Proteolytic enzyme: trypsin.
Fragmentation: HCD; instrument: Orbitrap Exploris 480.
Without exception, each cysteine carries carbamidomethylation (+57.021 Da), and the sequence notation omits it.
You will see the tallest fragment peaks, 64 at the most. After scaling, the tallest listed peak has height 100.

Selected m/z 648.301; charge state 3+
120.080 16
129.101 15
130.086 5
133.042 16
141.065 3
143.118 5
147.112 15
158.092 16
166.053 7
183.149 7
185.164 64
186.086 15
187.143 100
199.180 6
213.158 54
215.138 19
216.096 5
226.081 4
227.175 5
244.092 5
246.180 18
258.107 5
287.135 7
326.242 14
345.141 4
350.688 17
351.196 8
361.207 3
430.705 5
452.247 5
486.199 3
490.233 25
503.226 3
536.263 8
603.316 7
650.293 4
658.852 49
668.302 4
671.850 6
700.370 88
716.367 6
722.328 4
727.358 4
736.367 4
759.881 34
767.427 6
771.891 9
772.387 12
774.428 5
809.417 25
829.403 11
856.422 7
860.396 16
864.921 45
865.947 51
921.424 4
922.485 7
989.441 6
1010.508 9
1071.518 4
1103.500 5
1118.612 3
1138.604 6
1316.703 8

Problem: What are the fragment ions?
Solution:
ion	m/z
immonium F	120.080
immonium C(cam)	133.042
a2	158.092
b2	186.086
b3	287.135
int TNE	345.141
y6++	350.688
y7++	430.705
y4	490.233
b5-H2O	503.226
y5	603.316
b6-H2O	650.293
b6	668.302
y6	700.370
y7	860.396
y8	989.441
y9	1103.500

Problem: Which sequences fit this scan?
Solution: NATSFFATNECPISNNR 0.90

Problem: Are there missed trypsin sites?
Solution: No missed sites.